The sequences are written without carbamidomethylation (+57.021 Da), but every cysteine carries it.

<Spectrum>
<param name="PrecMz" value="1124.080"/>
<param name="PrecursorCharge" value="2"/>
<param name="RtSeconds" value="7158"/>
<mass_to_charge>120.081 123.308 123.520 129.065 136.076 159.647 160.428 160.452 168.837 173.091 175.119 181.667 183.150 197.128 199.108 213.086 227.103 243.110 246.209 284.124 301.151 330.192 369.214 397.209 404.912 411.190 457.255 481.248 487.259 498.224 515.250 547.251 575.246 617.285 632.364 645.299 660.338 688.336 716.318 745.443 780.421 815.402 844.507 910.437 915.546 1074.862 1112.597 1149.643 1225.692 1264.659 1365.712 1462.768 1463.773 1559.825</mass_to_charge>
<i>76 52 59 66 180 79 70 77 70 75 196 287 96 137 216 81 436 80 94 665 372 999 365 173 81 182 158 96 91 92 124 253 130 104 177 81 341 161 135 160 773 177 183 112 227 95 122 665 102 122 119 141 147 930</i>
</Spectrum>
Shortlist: {"AGYPEGIPPTDSFAVLALLCR": 0.99}
Mods: only the fixed ones; Chemical formula: C102H159N25O30S; Calculated mass: 2246.1405 Da; Intensity explained: 54%; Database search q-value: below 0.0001; Protein's organism: Mycobacterium tuberculosis; Order taken from the database: A1-G2, Y3-G6, S12-F13, A17-C20
Matched peaks: 120.081 [imm. F], 129.065 [b2], 136.076 [imm. Y], 175.119 [y1], 284.124 [int PEG], 397.209 [int PEGI], 411.190 [int PPTD], 547.251 [a6], 575.246 [b6], 632.364 [y5], 660.338 [a7], 688.336 [b7], 745.443 [y6], 780.421 [y14^2], 844.507 [y7], 915.546 [y8], 1149.643 [y10], 1264.659 [y11], 1365.712 [y12], 1462.768 [y13], 1463.773 [y13+i], 1559.825 [y14]

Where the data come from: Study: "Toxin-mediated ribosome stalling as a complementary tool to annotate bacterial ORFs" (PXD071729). Source species: Mycobacterium tuberculosis H37Rv. Digest: trypsin. Instrument of acquisition: Orbitrap Eclipse.